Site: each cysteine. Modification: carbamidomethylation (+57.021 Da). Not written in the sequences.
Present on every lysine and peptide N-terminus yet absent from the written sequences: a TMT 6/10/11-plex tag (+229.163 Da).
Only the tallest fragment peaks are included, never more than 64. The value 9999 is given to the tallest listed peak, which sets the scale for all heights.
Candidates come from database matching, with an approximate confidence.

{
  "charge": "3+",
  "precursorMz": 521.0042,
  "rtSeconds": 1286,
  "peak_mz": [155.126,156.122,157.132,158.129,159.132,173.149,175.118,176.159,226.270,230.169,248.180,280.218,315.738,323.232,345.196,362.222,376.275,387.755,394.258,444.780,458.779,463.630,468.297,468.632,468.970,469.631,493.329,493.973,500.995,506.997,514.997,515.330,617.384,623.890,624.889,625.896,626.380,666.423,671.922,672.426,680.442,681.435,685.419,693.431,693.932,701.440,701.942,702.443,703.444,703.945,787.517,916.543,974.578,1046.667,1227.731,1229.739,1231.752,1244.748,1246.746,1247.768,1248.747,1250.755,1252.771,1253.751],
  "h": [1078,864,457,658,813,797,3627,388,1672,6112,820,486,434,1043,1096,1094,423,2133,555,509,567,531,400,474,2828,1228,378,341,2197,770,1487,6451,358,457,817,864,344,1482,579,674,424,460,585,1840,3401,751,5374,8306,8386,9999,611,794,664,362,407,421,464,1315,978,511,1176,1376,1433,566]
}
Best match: KAEELKR
Posterior probability: 0.90
Modified residues: only the fixed ones
Theoretical neutral mass: 1559.9968 Da
Precursor error: -3.8 ppm
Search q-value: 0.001
Stretches of unproven order: A2-E3
Interpreted peaks:
* 515.330 = b5^2
* 230.169 = tag ion
* 175.118 = y1
* 387.755 = y4^2
* 514.997 = parent-H2O^3
* 323.232 = y3^2
* 916.543 = b4
* 974.578 = y6
* 787.517 = b3
* 458.779 = b4^2
* 394.258 = b3^2

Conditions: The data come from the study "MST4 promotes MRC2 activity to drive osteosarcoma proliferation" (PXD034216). The specimen is from Homo sapiens. Experimental condition: strain: SaOS-2; material: osteosarcoma cells; tmt mix: MST4 overexpression and empty vector control, three replicates each. Cleaved with trypsin. The measurements used Orbitrap Fusion as the mass spectrometer and HCD for fragmentation.